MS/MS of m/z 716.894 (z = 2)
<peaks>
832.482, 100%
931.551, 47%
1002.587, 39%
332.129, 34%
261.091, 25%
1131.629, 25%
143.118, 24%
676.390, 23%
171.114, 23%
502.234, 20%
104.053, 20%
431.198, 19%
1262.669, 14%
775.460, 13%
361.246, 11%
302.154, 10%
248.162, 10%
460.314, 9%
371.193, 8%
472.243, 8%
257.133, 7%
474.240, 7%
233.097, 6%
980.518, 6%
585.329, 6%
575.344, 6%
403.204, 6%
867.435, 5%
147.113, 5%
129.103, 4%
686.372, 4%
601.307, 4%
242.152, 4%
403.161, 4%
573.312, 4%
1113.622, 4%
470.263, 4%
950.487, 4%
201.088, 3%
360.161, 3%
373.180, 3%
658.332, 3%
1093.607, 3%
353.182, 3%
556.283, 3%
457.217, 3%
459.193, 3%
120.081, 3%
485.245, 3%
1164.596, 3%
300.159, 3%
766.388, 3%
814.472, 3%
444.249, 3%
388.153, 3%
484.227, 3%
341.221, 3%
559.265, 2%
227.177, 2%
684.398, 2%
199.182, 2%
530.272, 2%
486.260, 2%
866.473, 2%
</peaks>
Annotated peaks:
- 147.113: y(1)+
- 248.162: y(2)+
- 361.246: y(3)+
- 460.314: y(4)+
- 575.344: y(5)+
- 676.390: y(6)+
- 775.460: y(7)+
- 832.482: y(8)+
- 931.551: y(9)+
- 1002.587: y(10)+
- 1131.629: y(11)+
- 1262.669: y(12)+
- 171.114: b(2)+
- 302.154: b(3)+
- 431.198: b(4)+
- 502.234: b(5)+
- 601.307: b(6)+
- 658.332: b(7)+
- 129.103: y(1)-H2O+
- 814.472: y(8)-H2O+
- 1113.622: y(11)-H2O+
- 484.227: b(5)-H2O+
- 143.118: a(2)+
- 403.204: a(4)+
- 474.240: a(5)+
- 573.312: a(6)+
- 201.088: int(EA)
- 233.097: int(ME-CO)
- 261.091: int(ME)
- 300.159: int(EAV)
- 332.129: int(MEA)
- 360.161: int(VME)
- 104.053: imm(M)
Proposed peptide: AVMEAVGVTDVLTK (very high)
PTMs: none | Chemical formula: C62H109N15O21S | Calculated monoisotopic mass: 1431.7643 Da | Matched intensity: 82% | Backbone bonds with an ion: 12 of 13 | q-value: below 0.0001 | From protein: Small ribosomal subunit protein uS5 (rpsE, Q72CG3) | Residues: 110-123 | Protein's organism: Nitratidesulfovibrio vulgaris | Order not shown by the fragments: A1-V2

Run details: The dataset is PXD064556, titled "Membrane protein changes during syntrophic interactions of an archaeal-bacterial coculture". The study's record names Nitratidesulfovibrio vulgaris str. Hildenborough and Methanococcus maripaludis S2. Sample details: material: whole cells; medium: CCMA medium, anaerobic, 37 °C; time: stationary phase. Enzyme used for proteolysis: trypsin. MS/MS on Orbitrap Exploris 480, fragmentation by HCD.